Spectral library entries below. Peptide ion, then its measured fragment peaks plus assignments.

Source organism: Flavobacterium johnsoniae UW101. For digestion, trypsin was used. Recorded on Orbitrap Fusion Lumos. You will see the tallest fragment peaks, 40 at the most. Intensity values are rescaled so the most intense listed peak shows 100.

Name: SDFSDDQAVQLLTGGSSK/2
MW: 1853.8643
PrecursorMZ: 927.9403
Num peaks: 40
149.1408 50
178.2181 18
201.1233 31
203.0661 26 b2
229.1182 53
230.1133 21
234.1449 28 y2
235.1074 22 FS internal
312.1560 23
315.1295 26 DQA internal
321.1769 13 y3
330.1665 14
342.2021 19
348.1878 22
350.1364 18 b3
378.1987 17 y4
417.2107 15 y5-H2O
435.2202 54 y5
441.2178 15
463.2162 16
536.2681 100 y6
550.2488 19
557.2938 12
649.3521 61 y7
696.1359 13
713.3110 15
762.4378 36 y8
784.3473 16
872.4816 17 y9-H2O
873.4725 37 y9-NH3
890.4946 54 y9
965.4912 12
989.5626 58 y10
1060.5991 51 y11
1185.5084 19
1271.6517 12
1298.5759 16
1299.5930 26
1418.6991 13
1543.9896 13
Certainty: firm